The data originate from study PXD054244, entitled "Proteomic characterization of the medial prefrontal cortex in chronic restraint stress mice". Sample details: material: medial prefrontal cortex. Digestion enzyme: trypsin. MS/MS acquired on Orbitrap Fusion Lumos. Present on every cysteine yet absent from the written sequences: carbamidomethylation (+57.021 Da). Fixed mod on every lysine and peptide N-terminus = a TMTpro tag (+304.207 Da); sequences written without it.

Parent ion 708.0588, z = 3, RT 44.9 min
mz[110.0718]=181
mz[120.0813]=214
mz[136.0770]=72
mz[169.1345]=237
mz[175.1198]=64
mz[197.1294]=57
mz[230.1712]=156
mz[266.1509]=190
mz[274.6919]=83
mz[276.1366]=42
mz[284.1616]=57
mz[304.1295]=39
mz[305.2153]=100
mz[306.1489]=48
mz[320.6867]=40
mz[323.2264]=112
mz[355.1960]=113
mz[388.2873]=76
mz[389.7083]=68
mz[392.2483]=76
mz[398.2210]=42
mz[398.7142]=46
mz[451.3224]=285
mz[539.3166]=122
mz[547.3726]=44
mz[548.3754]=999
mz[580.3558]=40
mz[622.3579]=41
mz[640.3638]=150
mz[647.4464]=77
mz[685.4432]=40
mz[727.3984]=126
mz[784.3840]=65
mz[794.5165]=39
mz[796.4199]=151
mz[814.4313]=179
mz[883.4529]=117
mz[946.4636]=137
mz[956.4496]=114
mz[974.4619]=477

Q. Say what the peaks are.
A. y1 = 451.3224 | y2 = 548.3754 | y2²⁺ = 274.6919 | y3 = 647.4464 | y4 = 794.5165 | b1 = 392.2483 | b2 = 539.3166 | b3 = 640.3638 | b4 = 727.3984 | b5 = 814.4313 | b6 = 974.4619 | b3-H2O = 622.3579 | b5-H2O = 796.4199 | b6-H2O = 956.4496 | a6 = 946.4636 | int(PV-CO) = 169.1345 | int(PV) = 197.1294 | int(PVS-H2O) = 266.1509 | int(PVS) = 284.1616 | int(SAF) = 306.1489 | immonium F = 120.0813 | intact tag = 305.2153

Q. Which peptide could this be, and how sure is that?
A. SFTSSCPVSAFVPK
Match confidence: 0.99
Alternatives: none in contention

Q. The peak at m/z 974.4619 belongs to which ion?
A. The signal at m/z 974.4619 is annotated b6: the first 6 residues (SFTSSC), charge 1+.